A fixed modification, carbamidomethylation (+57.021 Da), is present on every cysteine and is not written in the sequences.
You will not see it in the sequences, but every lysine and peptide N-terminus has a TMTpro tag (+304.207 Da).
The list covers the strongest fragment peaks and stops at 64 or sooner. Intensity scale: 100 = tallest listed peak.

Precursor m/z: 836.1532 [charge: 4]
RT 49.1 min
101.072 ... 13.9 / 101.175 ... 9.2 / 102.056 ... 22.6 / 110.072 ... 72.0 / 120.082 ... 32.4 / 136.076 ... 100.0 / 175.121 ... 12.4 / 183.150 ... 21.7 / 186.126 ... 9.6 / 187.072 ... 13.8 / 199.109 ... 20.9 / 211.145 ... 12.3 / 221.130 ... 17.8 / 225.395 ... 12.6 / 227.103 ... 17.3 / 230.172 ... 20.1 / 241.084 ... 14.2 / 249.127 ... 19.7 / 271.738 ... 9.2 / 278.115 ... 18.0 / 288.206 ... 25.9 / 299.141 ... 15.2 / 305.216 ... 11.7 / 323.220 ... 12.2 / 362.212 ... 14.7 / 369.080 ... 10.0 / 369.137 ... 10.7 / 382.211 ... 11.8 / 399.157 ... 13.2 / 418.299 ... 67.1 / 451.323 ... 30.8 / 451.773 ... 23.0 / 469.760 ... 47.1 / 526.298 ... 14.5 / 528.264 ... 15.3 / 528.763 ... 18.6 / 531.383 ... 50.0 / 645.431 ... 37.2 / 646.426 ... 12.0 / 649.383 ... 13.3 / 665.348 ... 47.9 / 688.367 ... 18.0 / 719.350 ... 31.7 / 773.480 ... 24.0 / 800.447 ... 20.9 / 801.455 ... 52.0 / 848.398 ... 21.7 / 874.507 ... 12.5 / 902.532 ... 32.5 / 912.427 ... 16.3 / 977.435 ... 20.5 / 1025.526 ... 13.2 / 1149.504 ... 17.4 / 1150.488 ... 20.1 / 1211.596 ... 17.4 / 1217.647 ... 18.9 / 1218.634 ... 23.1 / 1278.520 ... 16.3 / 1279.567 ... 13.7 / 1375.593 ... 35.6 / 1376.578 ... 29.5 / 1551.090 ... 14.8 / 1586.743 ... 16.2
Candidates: {"LLNQEEGEYYNVPIPEGDEEGNMELR": "very strong"}
Molecular formula: C138[13C]7H222N34[15N]2O52S | Calculated mass: 3340.5730 Da | Share of listed intensity explained: 38% | Backbone bonds with an ion: 14 of 25 | Protein match: Protein kinase C (Prkca, Q4VA93) | Species: Mus musculus | Measured neutral mass: 3340.584 Da
Assignments:
175.12: y1
288.21: y2
719.35: y6
848.40: y7
977.44: y8
1149.50: y10
1278.52: y11
1375.59: y12
418.30: b1
531.38: b2
645.43: b3
773.48: b4
902.53: b5
1217.65: b8
101.07: Imm-Q
102.06: Imm-E
136.08: Imm-Y
305.22: cleaved tag

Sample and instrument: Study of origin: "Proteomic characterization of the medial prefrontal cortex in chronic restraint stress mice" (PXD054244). The sample was obtained from Mus musculus. Sample details: material: medial prefrontal cortex. The proteins underwent trypsin digestion. Data were collected on Orbitrap Fusion Lumos.